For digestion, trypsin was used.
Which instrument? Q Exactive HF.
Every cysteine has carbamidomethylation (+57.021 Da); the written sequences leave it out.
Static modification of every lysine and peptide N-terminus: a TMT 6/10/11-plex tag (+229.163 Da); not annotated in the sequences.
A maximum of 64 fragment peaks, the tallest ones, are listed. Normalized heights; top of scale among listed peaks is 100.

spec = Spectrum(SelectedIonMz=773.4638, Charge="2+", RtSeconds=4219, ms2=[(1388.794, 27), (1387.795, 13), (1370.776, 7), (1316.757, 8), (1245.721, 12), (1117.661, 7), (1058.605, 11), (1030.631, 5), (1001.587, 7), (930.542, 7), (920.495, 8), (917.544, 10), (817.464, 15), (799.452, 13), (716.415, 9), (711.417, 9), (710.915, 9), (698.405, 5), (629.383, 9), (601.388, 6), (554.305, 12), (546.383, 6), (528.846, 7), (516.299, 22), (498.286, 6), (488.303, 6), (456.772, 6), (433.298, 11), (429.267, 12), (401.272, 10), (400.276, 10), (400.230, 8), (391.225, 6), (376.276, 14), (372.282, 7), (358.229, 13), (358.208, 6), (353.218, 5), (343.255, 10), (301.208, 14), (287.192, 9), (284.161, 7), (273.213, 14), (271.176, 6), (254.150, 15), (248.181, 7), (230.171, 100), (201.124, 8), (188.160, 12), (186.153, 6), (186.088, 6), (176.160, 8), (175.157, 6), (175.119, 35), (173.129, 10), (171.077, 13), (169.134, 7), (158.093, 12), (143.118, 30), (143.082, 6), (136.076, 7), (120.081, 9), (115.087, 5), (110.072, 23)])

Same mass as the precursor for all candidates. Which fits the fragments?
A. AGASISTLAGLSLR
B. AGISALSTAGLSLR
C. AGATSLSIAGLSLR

Answer: A

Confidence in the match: very strong, 99%
Peaks accounted for: y1-NH3 (158.093), y1 (175.119), whole tag (230.171), y2-NH3 (271.176), a1 (273.213), b1 (301.208), y3-NH3 (358.208), b2 (358.229), a3 (401.272), b3 (429.267), a4 (488.303), b4-H2O (498.286), b4 (516.299), a5 (601.388), b5 (629.383), b6-H2O (698.405), b6 (716.415), b7-H2O (799.452), b7 (817.464), y9 (917.544), b8 (930.542), b9 (1001.587), y10 (1030.631), b10 (1058.605), y11 (1117.661), y13 (1245.721)